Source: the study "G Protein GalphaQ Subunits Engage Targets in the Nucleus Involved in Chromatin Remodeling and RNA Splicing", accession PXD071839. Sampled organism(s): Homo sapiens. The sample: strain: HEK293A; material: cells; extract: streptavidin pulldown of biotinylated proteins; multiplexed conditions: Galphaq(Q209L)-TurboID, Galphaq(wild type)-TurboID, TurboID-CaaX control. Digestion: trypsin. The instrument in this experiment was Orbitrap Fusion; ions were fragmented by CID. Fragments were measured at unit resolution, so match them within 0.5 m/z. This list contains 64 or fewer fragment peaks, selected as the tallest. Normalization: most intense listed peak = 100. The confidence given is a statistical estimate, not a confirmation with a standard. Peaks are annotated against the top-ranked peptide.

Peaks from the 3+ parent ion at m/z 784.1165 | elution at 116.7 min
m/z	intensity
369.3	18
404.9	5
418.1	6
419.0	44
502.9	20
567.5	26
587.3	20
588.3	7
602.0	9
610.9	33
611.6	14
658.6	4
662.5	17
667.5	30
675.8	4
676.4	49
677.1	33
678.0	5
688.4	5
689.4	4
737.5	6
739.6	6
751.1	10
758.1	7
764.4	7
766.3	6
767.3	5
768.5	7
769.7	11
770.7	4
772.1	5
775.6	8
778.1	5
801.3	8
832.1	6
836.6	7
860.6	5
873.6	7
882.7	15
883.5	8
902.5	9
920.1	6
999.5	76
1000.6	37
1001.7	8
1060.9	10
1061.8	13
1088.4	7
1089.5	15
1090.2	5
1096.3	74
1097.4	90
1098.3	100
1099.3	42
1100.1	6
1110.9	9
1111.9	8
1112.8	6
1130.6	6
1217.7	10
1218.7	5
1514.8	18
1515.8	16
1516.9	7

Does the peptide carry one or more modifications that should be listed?
Yes - a TMTpro tag on the N-terminus and a TMTpro tag on K1.

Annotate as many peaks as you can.
- y9, 999.5
- b7++, 676.4
- b2++ or y3, 419.0
- y9 iso1, 1000.6
- b6++, 610.9
- b7-H2O++, 667.5
- b5++, 567.5
- y5, 587.3
- b4++, 502.9
- y14, 1514.8
- b1++, 369.3
- y14 iso1, 1515.8
- b11++, 882.7
- y11, 1217.7
- y8, 902.5
- b6-H2O++, 602.0
- b9++, 775.6
- y7, 801.3
- y5 iso1, 588.3
- b11-H2O++, 873.6
- b2, 836.6
- y14++, 758.1
- y10, 1130.6
- b10++, 832.1
- b1, 737.5
- y6, 688.4
- y11 iso1, 1218.7

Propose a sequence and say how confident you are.
1. [TMTpro]-K[TMTpro]VPAESMPTLTPAFPR: confident